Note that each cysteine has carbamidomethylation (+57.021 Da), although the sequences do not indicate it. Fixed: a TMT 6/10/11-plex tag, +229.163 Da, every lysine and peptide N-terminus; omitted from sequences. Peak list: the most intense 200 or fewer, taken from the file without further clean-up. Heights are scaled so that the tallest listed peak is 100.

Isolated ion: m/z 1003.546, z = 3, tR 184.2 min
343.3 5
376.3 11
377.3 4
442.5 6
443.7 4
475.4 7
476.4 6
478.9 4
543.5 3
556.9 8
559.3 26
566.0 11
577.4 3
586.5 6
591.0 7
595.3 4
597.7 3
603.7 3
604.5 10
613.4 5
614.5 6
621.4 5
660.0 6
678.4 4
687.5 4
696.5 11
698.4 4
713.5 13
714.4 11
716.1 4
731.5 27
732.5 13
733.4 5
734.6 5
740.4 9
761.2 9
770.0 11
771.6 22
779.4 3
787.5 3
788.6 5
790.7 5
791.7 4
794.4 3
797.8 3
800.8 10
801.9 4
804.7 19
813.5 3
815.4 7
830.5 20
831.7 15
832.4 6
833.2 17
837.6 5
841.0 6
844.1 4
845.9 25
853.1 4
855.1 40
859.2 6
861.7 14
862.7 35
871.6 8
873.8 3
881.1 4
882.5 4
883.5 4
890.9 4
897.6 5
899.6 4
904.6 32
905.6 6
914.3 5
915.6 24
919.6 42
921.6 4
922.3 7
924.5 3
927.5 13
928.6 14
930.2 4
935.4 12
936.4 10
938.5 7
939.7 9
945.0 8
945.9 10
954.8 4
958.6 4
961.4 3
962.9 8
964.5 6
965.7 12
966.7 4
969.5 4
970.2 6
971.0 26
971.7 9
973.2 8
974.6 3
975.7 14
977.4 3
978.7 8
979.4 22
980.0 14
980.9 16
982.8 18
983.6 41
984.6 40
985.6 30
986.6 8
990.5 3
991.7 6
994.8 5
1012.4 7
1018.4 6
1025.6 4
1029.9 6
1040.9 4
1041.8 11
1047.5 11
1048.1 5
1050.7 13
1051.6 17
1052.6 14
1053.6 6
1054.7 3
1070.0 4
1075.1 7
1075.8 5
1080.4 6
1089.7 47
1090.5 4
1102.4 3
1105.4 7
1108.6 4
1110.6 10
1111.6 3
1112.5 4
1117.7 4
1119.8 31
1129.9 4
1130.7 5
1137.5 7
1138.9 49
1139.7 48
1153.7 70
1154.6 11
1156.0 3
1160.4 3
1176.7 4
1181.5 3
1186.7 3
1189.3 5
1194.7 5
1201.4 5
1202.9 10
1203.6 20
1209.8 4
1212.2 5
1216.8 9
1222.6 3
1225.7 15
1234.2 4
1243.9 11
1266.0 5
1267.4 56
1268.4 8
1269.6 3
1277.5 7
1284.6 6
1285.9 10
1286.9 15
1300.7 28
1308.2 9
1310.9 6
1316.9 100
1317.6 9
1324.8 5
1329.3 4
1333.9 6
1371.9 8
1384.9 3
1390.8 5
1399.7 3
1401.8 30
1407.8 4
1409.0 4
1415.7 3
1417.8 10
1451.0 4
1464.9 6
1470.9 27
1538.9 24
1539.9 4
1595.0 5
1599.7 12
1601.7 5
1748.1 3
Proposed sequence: LVTAVSN(+0.98)NTIQVHTFPEGVPDGILTR
P(correct): 95%
Lower-ranked matches: none found
Modifications: deamidation on N7 | Theoretical neutral mass: 3007.6181 Da | Share of listed intensity explained: 26% | Bonds covered: 16 of 25 | Protein match: WD repeat and HMG-box DNA-binding protein 1 (WDHD1, O75717) | Protein positions: 67-92 | Measured neutral mass: 3007.616 Da
Ions assigned: 1153.7 [y11], 919.6 [b15-H2O++], 855.1 [b14++], 1119.8 [b19++], 1401.8 [y13], 1300.7 [y12], 1470.9 [b12], 559.3 [y5], 1538.9 [y14], 915.6 [b7], 771.6 [y7], 804.7 [b13++], 1225.7 [b21++ or b10-H2O], 928.6 [b15++], 713.5 [b5], 927.5 [y9], 1154.6 [y11 13C], 770.0 [y14++], 1243.9 [b10], 1041.8 [b17++], 1417.8 [b25++], 1110.6 [b19-H2O++], 761.2 [y14-H2O++], 1216.8 [b21-H2O++], 1371.9 [b11], 614.5 [b4], 1130.7 [b9], 343.3 [b1], 897.6 [b7-H2O], 1539.9 [y14 13C], 543.5 [b3]

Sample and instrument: organism=Homo sapiens. Recorded for this sample: run type: fraction series; strain: Jurkat; material: cells; health: T-cell acute lymphoblastic leukemia cell line; time: 4 hours; tmt channels: vehicle (DMSO) x3, ALV1 1 µM, ALV2 1 µM; fraction: 17. For digestion, trypsin was used. The peptide ions were fragmented by CID; the mass spectrometer was Orbitrap Fusion Lumos. The fragment scans are low resolution (about ±0.5 m/z).